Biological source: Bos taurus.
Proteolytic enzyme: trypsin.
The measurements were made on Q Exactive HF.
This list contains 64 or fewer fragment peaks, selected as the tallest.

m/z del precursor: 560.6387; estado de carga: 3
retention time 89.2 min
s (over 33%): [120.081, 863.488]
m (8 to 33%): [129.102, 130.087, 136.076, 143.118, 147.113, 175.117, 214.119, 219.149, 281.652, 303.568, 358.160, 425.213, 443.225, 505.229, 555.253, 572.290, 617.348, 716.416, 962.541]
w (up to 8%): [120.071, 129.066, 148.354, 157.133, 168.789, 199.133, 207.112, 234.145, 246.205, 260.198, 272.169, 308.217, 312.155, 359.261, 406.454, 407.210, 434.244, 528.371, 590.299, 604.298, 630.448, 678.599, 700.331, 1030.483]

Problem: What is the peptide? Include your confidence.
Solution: QINSFQVFVEEVLK (secure)

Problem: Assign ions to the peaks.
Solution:
120.081 → F immonium
863.488 → y7
716.416 → y6
617.348 → y5
129.102 → y1-H2O
147.113 → y1
443.225 → b4
962.541 → y8
425.213 → b4-H2O
505.229 → int(FVEE)
572.290 → b5-H2O
358.160 → int(VEE)
130.087 → y1-NH3
590.299 → b5
260.198 → y2
700.331 → b6-H2O
359.261 → y3